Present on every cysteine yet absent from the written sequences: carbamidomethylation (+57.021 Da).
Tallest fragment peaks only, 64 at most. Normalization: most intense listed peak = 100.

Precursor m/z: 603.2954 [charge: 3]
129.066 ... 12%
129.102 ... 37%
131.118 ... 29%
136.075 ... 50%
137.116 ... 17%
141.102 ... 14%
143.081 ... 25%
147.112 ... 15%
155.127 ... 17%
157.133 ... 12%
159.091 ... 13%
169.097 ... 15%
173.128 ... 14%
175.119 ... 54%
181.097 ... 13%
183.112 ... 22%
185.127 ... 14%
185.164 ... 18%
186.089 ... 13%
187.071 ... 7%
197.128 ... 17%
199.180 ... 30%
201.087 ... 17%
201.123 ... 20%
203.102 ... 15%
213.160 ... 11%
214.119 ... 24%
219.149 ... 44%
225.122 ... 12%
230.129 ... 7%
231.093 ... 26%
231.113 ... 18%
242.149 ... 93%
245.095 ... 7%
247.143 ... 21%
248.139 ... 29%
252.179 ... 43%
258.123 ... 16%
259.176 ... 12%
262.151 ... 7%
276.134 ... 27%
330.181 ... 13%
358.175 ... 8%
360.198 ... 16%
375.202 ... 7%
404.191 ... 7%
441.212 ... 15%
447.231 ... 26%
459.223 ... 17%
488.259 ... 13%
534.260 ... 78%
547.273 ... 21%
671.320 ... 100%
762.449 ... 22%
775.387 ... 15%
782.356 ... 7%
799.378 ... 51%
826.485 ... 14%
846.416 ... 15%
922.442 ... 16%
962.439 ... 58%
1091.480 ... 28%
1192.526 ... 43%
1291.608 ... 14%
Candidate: GAIQFVTQ(+0.98)YQHSSGQR
Posterior probability: 0.99
Calculated mass: 1806.8649 Da
Bonds covered: 12 of 15
Protein: Protein transport protein Sec23A (SEC23A, Q15436)
Observed mass: 1806.864 Da
Assigned peaks:
y1: 175.119
y3: 360.198
y4: 447.231
y5: 534.260
y6: 671.320
y7: 799.378
y8: 962.439
y9: 1091.480
y10: 1192.526
y11: 1291.608
b2: 129.066
b3: 242.149
y7-17: 782.356
internal-AI-28: 157.133
internal-VT-28: 173.128
internal-VT-18: 183.112
internal-AI: 185.127
internal-VT: 201.123
internal-FV-28: 219.149
internal-FV: 247.143
internal-QF-28: 248.139
internal-QF: 276.134
internal-QFV: 375.202
imm(Y): 136.075

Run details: Sample origin: Homo sapiens. Sample details: material: eutopic endometrial stromal cells; clinical group: control (no endometriosis); method: SILAC spike-in standard, Q Exactive LC-MS/MS. Proteins were subjected to digestion with trypsin. These are HCD spectra.